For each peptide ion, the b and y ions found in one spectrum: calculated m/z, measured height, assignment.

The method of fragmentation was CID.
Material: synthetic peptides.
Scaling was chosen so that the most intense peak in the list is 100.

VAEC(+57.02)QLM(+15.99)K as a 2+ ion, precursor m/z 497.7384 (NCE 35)
147.113 <8> y_1
171.113 <33> b_2
294.148 <24> y_2
300.155 <11> b_3
348.164 <4> y_5²⁺
407.232 <16> y_3
412.686 <74> y_6²⁺
448.204 <38> y_7²⁺
460.186 <7> b_4
535.291 <17> y_4
588.245 <6> b_5
695.321 <64> y_5
701.329 <9> b_6
824.364 <100> y_6
848.364 <36> b_7
895.401 <24> y_7

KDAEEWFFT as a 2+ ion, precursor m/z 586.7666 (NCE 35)
244.129 <2> b_2
267.134 <39> y_2
315.166 <2> b_3
414.202 <12> y_3
444.209 <12> b_4
453.703 <7> b_7²⁺
527.237 <44> b_8²⁺
573.251 <23> b_5
600.282 <17> y_4
729.324 <8> y_5
759.331 <45> b_6
858.367 <2> y_6
906.399 <100> b_7
929.404 <1> y_7
1053.468 <88> b_8

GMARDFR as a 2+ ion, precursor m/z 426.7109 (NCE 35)
175.119 <6> y_1
189.069 <2> b_2
322.187 <94> y_2
332.680 <3> y_5²⁺
398.200 <7> y_6²⁺
416.207 <4> b_4
437.214 <5> y_3
531.234 <100> b_5
678.303 <6> b_6

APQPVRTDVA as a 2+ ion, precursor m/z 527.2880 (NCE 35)
169.097 <5> b_2
189.123 <3> y_2
297.156 <8> b_3
325.193 <5> b_6²⁺
379.214 <4> y_7²⁺
394.208 <1> b_4
405.198 <3> y_4
433.230 <19> b_8²⁺
443.243 <4> y_8²⁺
482.764 <62> b_9²⁺
491.769 <41> y_9²⁺
493.277 <7> b_5
561.299 <9> y_5
649.378 <3> b_6
660.367 <2> y_6
750.426 <1> b_7
757.420 <100> y_7
865.453 <6> b_8
885.479 <13> y_8

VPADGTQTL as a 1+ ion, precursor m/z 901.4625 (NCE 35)
268.166 <5> b_3
361.208 <5> y_3
383.193 <83> b_4
440.214 <9> b_5
462.256 <3> y_4
519.277 <12> y_5
541.262 <33> b_6
634.304 <51> y_6
669.320 <96> b_7
705.341 <56> y_7
770.368 <100> b_8

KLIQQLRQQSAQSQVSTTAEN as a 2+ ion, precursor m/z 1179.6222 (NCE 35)
434.188 <1> y_4
483.329 <2> b_4
535.236 <2> y_5
611.388 <3> b_5
612.365 <1> b_10²⁺
622.268 <7> y_6
711.912 <5> b_12²⁺
721.336 <6> y_7
724.472 <6> b_6
755.428 <3> b_13²⁺
819.458 <19> b_14²⁺
849.395 <3> y_8
868.992 <48> b_15²⁺
874.432 <2> y_16²⁺
880.573 <20> b_7
912.508 <24> b_16²⁺
936.427 <10> y_9
938.461 <1> y_17²⁺
963.032 <26> b_17²⁺
1002.491 <2> y_18²⁺
1008.631 <17> b_8
1013.556 <39> b_18²⁺
1049.074 <47> b_19²⁺
1059.033 <2> y_19²⁺
1064.485 <8> y_10
1113.595 <100> b_20²⁺
1115.575 <10> y_20²⁺
1135.523 <8> y_11
1136.690 <41> b_9
1222.555 <3> y_12
1223.722 <17> b_10
1294.759 <43> b_11
1350.613 <2> y_13
1422.818 <55> b_12
1478.672 <3> y_14
1509.850 <16> b_13
1634.773 <11> y_15
1637.908 <28> b_14
1736.977 <43> b_15
1747.857 <5> y_16
1824.009 <4> b_16
1875.916 <4> y_17
1925.056 <1> b_17

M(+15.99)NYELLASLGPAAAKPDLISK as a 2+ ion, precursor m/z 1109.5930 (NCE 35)
347.229 <1> y_3
425.149 <3> b_3
460.313 <10> y_4
554.192 <9> b_4
555.830 <2> y_11²⁺
575.340 <3> y_5
584.340 <3> y_12²⁺
640.882 <3> y_13²⁺
667.276 <6> b_5
672.393 <44> y_6
684.398 <2> y_14²⁺
719.917 <4> y_15²⁺
773.900 <4> b_15²⁺
776.459 <2> y_16²⁺
780.360 <12> b_6
800.488 <20> y_7
822.427 <2> b_16²⁺
833.001 <18> y_17²⁺
851.397 <13> b_7
871.525 <21> y_8
879.940 <6> b_17²⁺
897.522 <4> y_18²⁺
936.482 <3> b_18²⁺
938.429 <12> b_8
942.562 <18> y_9
979.054 <18> y_19²⁺
993.024 <3> b_19²⁺
1013.599 <5> y_10
1036.075 <7> y_20²⁺
1036.540 <12> b_20²⁺
1051.513 <8> b_9
1167.673 <100> y_12
1205.587 <4> b_11
1276.624 <5> b_12
1280.757 <30> y_13
1347.661 <2> b_13
1367.789 <48> y_14
1418.698 <7> b_14
1438.826 <36> y_15
1546.793 <7> b_15
1551.911 <15> y_16
1643.846 <2> b_16
1664.995 <5> y_17
1758.873 <13> b_17
1871.957 <2> b_18
1957.100 <1> y_19
1985.041 <7> b_19

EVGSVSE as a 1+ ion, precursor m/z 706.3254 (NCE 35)
229.118 <5> b_2
235.092 <9> y_2
286.140 <3> b_3
334.161 <12> y_3
373.172 <14> b_4
421.193 <5> y_4
472.240 <100> b_5
478.214 <34> y_5
559.272 <29> b_6

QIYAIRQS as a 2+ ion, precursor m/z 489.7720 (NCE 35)
234.108 <2> y_2
242.150 <16> b_2
369.201 <21> y_6²⁺
373.221 <5> b_6²⁺
390.210 <100> y_3
405.213 <7> b_3
425.743 <9> y_7²⁺
437.251 <7> b_7²⁺
476.250 <5> b_4
503.294 <27> y_4
574.331 <25> y_5
589.334 <10> b_5
737.394 <36> y_6
745.436 <3> b_6
850.478 <10> y_7